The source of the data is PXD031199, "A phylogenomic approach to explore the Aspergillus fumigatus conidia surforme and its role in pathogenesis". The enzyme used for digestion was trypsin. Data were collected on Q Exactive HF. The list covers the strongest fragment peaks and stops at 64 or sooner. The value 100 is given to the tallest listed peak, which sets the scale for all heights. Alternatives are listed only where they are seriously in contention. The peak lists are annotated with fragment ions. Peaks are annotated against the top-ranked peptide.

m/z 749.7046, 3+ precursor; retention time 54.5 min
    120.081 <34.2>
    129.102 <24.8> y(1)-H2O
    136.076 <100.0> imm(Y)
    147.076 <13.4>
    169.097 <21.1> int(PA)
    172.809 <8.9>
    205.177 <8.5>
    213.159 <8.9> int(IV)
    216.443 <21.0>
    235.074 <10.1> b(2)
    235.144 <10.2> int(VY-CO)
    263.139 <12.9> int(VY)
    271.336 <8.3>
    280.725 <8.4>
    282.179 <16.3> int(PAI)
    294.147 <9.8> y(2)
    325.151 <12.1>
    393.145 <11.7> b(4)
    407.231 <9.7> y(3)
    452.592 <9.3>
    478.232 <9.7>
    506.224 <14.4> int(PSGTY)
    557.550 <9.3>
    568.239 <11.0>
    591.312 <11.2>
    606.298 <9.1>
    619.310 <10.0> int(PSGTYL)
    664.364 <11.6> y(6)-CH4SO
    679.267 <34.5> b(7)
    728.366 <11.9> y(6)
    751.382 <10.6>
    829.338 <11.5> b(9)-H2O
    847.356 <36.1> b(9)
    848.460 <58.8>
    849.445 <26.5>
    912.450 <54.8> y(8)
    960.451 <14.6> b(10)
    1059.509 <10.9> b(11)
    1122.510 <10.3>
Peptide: SM[+15.9949]GTTGQPAIVYLPSGTYLM[+15.9949]K
Estimated confidence: high, 99%
Elemental formula: C99H159N23O32S2
Monoisotopic mass: 2246.0963 Da
Mass error: -1.9 ppm
Explained intensity: 61%
Backbone bonds with an ion: 10 of 20
Residues whose order the peaks leave open: S1-M2, G3-T4, T5-Q7, P8-A9, Y12-L13, P14-S15, G16-Y18, M20-K21